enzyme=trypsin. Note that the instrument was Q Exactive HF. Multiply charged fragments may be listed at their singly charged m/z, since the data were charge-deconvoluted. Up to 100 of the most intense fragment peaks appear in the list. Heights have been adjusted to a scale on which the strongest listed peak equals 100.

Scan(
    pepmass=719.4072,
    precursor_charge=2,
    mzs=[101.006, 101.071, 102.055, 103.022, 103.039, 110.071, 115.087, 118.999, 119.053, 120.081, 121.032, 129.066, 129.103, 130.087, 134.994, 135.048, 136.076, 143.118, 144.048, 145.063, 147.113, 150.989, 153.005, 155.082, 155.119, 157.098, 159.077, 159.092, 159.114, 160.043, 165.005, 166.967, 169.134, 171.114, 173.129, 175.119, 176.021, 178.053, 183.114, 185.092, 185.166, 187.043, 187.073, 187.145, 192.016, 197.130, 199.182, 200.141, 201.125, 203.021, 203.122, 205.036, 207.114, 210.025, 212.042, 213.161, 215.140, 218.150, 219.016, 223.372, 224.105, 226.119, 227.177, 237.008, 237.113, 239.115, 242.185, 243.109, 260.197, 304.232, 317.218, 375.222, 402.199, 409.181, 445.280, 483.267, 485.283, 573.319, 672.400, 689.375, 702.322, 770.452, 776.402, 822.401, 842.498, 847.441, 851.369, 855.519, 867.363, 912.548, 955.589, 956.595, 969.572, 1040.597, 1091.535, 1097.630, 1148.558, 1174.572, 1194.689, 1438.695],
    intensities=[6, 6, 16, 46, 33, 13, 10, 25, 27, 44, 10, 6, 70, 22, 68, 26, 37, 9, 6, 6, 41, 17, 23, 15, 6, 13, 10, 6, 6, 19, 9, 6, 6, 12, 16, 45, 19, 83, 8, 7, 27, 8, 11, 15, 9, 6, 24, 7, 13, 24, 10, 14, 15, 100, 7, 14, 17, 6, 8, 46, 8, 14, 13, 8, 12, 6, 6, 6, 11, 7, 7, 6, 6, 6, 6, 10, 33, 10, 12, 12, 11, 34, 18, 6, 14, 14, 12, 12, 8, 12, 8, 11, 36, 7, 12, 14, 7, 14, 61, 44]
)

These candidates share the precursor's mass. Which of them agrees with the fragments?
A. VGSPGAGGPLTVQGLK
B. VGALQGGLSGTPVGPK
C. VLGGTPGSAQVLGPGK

Chosen: A (VGSPGAGGPLTVQGLK). b and y ions matched: 12 for A, 2 for B and 2 for C.

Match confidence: secure, 99%
Identified fragments: 129.103 is a2; 1194.689 is y13; 147.113 is y1; 969.572 is y10; 485.283 is y10^2+; 130.087 is y1-NH3; 226.119 is b3-H2O; 1097.630 is y12; 157.098 is b2; 855.519 is y8; 912.548 is y9; 260.197 is y2; 1040.597 is y11; 317.218 is y3; 243.109 is internal GAGG; 445.280 is y4; 101.071 is Q immonium; 242.185 is y2-H2O